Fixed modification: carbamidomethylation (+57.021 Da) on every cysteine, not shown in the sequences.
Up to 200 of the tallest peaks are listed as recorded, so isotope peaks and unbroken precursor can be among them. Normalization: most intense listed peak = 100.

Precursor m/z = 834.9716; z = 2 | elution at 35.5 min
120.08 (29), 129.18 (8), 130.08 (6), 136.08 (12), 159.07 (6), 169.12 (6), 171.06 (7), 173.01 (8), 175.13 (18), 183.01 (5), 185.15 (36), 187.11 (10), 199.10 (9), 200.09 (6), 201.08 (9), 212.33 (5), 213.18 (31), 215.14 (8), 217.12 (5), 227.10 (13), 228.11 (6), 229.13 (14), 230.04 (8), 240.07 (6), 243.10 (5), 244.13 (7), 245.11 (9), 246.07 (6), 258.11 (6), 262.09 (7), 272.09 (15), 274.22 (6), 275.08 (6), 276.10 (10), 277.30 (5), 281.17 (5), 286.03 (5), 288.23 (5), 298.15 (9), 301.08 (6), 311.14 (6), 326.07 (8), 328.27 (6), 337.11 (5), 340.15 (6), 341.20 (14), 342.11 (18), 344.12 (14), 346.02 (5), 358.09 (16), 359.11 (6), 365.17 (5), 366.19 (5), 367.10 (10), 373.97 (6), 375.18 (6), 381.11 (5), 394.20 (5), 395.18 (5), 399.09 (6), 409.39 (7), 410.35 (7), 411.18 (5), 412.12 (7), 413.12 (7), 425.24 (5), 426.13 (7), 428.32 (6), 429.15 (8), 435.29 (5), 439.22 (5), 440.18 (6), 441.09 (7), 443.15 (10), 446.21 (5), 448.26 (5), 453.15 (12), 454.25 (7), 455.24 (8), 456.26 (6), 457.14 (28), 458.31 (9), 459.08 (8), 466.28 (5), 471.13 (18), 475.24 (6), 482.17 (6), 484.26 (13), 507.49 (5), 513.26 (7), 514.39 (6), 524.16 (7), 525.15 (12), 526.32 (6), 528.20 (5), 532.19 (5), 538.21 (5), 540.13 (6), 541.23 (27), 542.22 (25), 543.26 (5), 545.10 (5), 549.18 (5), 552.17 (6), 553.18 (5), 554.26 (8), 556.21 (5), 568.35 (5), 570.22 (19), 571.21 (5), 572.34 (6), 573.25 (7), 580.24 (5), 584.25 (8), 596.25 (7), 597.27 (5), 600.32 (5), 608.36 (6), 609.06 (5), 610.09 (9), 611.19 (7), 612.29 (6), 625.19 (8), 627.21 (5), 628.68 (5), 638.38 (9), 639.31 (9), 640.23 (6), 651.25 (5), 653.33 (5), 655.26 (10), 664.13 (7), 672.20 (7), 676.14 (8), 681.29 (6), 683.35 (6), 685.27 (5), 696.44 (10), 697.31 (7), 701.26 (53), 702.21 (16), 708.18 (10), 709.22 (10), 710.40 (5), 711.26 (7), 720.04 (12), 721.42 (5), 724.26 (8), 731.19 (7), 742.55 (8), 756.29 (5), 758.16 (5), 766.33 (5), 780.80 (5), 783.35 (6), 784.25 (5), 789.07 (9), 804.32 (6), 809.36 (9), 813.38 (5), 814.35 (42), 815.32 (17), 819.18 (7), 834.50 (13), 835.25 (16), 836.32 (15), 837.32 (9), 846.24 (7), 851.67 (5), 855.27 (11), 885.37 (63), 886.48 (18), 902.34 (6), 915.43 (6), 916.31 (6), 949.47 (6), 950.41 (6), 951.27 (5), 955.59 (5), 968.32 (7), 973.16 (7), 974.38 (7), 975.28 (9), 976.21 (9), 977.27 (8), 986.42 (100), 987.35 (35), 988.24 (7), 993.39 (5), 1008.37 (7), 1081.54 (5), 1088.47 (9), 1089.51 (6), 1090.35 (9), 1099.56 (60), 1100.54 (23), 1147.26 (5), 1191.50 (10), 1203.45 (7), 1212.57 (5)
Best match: LVEDLLTAICGPLVR (confidence 0.99)
Chemical formula: C74H129N19O22S | Monoisotopic mass: 1667.9280 Da | Matched intensity: 35% | Bond coverage: 11 of 14 | Observed mass: 1667.929 Da | Residues whose order the peaks leave open: L1-V2, P12-V14
Peaks accounted for: y1 at 175.13, y4 at 484.26, y5 at 541.23, y6 at 701.26, y7 at 814.35, y8 at 885.37, y8 2+ at 443.15, y9 at 986.42, y10 at 1099.56, b2 at 213.18, b3 at 342.11, b4 at 457.14, b5 at 570.22, b8 at 855.27, y10-H2O at 1081.54, b4-H2O at 439.22, b5-H2O at 552.17, b7-H2O at 766.33, a2 at 185.15, a4 at 429.15, a6 or y12-H2O 2+ at 655.26, b4 M+1 at 458.31, b5 M+1 at 571.21, y6 M+1 at 702.21, y7 M+1 at 815.32, y8 M+1 at 886.48, y9 M+1 at 987.35, y10 M+1 at 1100.54

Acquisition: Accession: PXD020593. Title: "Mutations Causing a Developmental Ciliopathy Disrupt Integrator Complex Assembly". The study covers Drosophila melanogaster and Homo sapiens. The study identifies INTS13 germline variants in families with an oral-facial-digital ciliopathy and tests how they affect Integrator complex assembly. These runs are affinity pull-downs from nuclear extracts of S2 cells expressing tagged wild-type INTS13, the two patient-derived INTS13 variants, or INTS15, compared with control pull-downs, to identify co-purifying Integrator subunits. The proteins were cleaved with trypsin. Recorded on Orbitrap Fusion. Fragment masses are of low resolution, good to about 0.5 m/z.